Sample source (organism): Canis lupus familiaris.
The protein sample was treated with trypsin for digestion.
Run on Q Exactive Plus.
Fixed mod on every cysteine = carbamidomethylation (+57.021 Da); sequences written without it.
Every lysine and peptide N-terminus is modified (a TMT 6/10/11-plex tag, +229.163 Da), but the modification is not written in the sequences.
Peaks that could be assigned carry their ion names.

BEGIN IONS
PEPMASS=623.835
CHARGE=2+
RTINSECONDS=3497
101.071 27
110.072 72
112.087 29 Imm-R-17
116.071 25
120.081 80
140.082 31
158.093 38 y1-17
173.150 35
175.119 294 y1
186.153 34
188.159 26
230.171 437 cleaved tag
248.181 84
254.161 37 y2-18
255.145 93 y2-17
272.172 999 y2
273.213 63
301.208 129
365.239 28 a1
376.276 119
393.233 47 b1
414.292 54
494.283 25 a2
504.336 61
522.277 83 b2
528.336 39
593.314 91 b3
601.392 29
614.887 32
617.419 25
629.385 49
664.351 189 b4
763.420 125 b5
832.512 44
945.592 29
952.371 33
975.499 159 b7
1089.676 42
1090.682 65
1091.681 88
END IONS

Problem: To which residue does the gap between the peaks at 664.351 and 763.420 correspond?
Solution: The residue mass of valine (V) is 99.068, which matches the gap of 99.069.

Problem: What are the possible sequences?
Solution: {"YEAAVPDPR": 0.99}
Probably co-isolated: AINTIQK (2+, m/z 623.40): y1 376.276, b2 414.292, y2 504.336, b3 528.336, y3 617.419, b4 629.385, y5 832.512, y6 945.592